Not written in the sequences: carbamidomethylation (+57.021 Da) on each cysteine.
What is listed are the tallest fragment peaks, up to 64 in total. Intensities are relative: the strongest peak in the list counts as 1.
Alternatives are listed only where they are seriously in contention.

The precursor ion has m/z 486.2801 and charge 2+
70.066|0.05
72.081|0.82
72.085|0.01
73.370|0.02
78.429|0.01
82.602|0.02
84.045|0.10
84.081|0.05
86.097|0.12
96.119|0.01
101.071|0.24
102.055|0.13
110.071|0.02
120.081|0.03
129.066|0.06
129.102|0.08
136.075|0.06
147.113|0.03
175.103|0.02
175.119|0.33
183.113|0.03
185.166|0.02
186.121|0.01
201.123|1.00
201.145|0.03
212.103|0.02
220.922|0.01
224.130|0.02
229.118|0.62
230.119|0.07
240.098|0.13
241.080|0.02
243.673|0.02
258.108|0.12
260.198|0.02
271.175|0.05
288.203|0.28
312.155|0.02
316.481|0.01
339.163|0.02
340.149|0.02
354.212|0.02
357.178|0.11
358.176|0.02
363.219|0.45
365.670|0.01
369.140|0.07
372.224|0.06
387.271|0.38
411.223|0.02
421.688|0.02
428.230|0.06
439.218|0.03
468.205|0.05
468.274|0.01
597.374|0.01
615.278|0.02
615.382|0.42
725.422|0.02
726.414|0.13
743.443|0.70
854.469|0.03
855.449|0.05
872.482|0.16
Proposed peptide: VEQEVVIR [0.99]
Modified residues: none
Molecular formula: C42H74N12O14
Intensity explained: 87%
Cleavages seen: 7 of 7
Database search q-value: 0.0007
Taxon: Psylliodes chrysocephalus
Peaks accounted for:
72.081: Imm-V
84.045: Imm-E-H2O
86.097: Imm-L/I
101.071: Imm-Q
102.055: Imm-E
175.119: y1
201.123: a2
229.118: b2
240.098: EQ-H2O internal
243.673: y4++
258.108: EQ internal
271.175: y2-NH3
288.203: y2
339.163: b3-H2O
340.149: b3-NH3
357.178: b3
363.219: y6-H2O++
372.224: y6++
387.271: y3
428.230: y7-NH3++
468.205: b4-H2O
597.374: y5-H2O
615.382: y5
726.414: y6-NH3
743.443: y6
854.469: y7-H2O
855.449: y7-NH3
872.482: y7

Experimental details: The origin of the sample is Psylliodes chrysocephalus. Sample details: material: whole body, adult females (pool of 4). Cleavage enzyme: trypsin. Precursors were fragmented using HCD; instrument: Q Exactive.